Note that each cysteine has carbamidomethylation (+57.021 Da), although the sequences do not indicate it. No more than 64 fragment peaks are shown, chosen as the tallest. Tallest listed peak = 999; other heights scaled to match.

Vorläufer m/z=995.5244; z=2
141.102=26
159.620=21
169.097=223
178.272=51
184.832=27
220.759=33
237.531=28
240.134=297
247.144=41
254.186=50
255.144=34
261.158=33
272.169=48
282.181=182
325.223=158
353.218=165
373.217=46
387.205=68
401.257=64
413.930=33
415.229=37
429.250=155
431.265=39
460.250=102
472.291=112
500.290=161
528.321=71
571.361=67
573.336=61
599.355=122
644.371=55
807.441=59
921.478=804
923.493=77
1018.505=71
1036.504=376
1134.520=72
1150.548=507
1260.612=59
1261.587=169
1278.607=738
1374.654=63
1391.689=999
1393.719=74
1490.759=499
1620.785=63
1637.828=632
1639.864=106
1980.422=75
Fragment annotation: 1391.689 [y12] | 921.478 [y8] | 1278.607 [y11] | 1637.828 [y14] | 1150.548 [y10] | 1490.759 [y13] | 1036.504 [y9] | 240.134 [b3] | 169.097 [b2] | 282.181 [int. PAI] | 1261.587 [y11-NH3] | 353.218 [b4] | 500.290 [b5] | 325.223 [a4] | 429.250 [int. PAIF] | 599.355 [b6] | 472.291 [a5] | 460.250 [y4] | 528.321 [int. PAIFV] | 571.361 [a6] | 1374.654 [y12-NH3] | 573.336 [y5] | 807.441 [y7] | 644.371 [y6] | 272.169 [y2] | 373.217 [y3] | 247.144 [int. FV] | 431.265 [int. AIFV] | 255.144 [y2-NH3] | 261.158 [int. IF] | 141.102 [a2]
Best candidate: APAIFVIQNN(deam)NYAISTPR
Reliability: secure
Modified residues: deamidation on N10 | Formula: C90H140N24O27 | Intensity explained: 87% | Bond coverage: 15 of 17 | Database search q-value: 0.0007 | Neutral mass: 1989.034 Da | Stretches of unproven order: A1-P2, P17-R18

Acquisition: Organism of origin: Staphylococcus aureus. The study asks how Staphylococcus aureus maintains population fitness in stationary phase after growth with excess glucose, proposing that acetate-induced protein damage triggers ClpXP-dependent cell death by degrading antioxidant capacity. Proteomes of a clpP mutant and wild type were compared in stationary phase, with three biological replicates per group. Digestion: trypsin. These spectra were measured on Orbitrap Fusion Lumos.